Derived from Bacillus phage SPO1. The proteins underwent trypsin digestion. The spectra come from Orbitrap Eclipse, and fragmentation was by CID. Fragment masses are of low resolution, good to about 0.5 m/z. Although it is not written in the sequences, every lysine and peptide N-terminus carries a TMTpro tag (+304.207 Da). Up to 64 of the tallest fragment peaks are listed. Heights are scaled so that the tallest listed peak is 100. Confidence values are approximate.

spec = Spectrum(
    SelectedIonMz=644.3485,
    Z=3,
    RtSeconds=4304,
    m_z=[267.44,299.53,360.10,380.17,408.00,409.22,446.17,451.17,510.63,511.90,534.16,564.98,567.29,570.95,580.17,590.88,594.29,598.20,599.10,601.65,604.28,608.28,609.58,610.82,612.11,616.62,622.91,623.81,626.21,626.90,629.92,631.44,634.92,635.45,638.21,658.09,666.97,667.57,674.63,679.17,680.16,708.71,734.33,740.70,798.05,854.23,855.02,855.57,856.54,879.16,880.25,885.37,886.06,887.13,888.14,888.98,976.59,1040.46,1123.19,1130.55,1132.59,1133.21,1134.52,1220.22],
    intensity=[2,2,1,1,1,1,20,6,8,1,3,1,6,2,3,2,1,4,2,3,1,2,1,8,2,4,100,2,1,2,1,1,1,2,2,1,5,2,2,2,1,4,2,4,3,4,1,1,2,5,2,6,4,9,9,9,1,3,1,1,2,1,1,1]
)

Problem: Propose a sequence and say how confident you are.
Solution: REEGDEISLM[Oxidation]K
Match probability: 98%

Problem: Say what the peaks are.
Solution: 446.17 -> b5^2; 451.17 -> y1; 510.63 -> b6^2; 567.29 -> b7^2; 580.17 -> y2-H2O; 598.20 -> y2; 599.10 -> y2 13C; 601.65 -> b8-H2O^2; 610.82 -> b8^2; 667.57 -> b9^2; 740.70 -> b10^2; 1040.46 -> y6

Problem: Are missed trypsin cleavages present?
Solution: Count: 1. Location: after R1.

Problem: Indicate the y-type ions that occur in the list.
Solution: y1, y2 and y6.